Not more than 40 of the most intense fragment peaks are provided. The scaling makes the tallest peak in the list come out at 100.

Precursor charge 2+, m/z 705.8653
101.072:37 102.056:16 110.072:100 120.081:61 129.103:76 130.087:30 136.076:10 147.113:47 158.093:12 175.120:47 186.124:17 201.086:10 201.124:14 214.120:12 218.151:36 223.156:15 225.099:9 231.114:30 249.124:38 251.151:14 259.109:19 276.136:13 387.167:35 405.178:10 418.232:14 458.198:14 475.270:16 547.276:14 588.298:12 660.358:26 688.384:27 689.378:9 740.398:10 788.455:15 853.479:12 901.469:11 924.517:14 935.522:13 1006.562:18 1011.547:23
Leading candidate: EFQAFKLEAEAK, very high
Molecular formula: C65H99N15O20
Monoisotopic mass: 1409.7191 Da
Explained intensity: 59%
From protein: ELK domain-containing protein (NCU04826, Q7S6K9)
Position in protein: 1285-1296
Organism: Neurospora crassa
Order not shown by the fragments: E1-Q3, A9-E10
What each peak is:
  101.072 Imm-Q
  102.056 a1
  120.081 Imm-F
  129.103 y1-H2O
  130.087 y1-NH3
  147.113 y1
  201.086 internal EA
  201.124 y2-NH3
  218.151 y2
  249.124 a2
  259.109 b2-H2O
  276.136 internal FQ
  387.167 b3-H2O
  405.178 b3
  418.232 y4
  475.270 internal QAFK
  547.276 y5
  588.298 b10-H2O(2+)
  660.358 y6
  788.455 y7
  935.522 y8
  1006.562 y9

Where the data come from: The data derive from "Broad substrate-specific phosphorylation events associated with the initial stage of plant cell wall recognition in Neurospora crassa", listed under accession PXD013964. Species: Neurospora crassa. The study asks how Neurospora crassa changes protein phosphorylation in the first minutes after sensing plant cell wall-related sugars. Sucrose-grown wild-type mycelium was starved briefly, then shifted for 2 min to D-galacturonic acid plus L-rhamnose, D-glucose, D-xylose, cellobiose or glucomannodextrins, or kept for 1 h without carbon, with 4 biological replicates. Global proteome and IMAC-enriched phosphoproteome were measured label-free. Protease: trypsin. Measured on Q Exactive.